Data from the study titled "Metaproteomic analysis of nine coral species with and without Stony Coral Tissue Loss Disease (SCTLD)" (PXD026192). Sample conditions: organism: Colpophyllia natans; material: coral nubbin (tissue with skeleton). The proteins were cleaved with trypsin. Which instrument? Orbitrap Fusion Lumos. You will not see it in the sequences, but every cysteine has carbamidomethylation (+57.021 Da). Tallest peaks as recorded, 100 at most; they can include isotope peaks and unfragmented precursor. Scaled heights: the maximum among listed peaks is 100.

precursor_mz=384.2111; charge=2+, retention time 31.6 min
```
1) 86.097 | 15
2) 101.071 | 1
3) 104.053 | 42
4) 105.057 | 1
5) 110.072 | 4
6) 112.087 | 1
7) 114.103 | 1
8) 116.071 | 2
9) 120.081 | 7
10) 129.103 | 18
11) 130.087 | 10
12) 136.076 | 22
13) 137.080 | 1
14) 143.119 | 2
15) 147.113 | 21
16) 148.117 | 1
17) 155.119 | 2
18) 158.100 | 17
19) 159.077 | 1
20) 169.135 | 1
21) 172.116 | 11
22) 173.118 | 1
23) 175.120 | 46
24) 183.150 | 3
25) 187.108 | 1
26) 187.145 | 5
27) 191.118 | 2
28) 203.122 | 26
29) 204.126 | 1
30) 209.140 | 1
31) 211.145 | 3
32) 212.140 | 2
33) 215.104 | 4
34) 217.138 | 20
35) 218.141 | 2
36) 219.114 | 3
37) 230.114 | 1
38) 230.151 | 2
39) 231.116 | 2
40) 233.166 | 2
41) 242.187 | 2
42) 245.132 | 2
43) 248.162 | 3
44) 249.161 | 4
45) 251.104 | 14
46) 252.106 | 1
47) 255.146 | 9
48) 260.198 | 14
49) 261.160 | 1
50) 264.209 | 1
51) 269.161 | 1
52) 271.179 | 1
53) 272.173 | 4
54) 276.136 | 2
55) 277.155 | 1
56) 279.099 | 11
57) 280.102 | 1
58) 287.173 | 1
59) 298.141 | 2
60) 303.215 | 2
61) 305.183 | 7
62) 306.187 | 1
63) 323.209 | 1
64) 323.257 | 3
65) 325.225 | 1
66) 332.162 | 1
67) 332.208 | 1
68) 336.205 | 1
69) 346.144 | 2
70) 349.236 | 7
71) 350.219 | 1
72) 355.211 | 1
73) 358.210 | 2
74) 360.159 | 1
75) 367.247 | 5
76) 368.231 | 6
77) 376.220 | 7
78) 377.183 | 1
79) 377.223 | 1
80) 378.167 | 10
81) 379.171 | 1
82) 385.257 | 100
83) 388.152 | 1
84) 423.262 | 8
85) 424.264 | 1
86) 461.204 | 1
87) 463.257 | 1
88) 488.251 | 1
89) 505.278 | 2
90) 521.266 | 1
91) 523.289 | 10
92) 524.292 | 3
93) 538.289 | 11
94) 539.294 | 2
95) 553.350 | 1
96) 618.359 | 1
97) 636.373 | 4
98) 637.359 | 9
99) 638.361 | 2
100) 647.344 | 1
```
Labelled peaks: 147.113 -> y1; 248.162 -> y2; 305.183 -> y3; 376.220 -> y4; 523.289 -> y5; 636.373 -> y6; 245.132 -> b2; 129.103 -> y1-H2O; 130.087 -> y1-NH3; 230.151 -> y2-H2O; 287.173 -> y3-H2O; 358.210 -> y4-H2O; 505.278 -> y5-H2O; 618.359 -> y6-H2O; 217.138 -> a2; 230.114 -> AGT internal; 276.136 -> FAG internal; 377.183 -> FAGT internal; 86.097 -> imm(L/I); 104.053 -> imm(M); 120.081 -> imm(F); 105.057 -> imm(M) M+1; 148.117 -> y1 M+1; 218.141 -> a2 M+1; 306.187 -> y3 M+1; 377.223 -> y4 M+1; 524.292 -> y5 M+1
Candidate: MLFAGTK [99%]
Calculated monoisotopic mass: 766.4047 Da | Bonds covered: 6 of 6 | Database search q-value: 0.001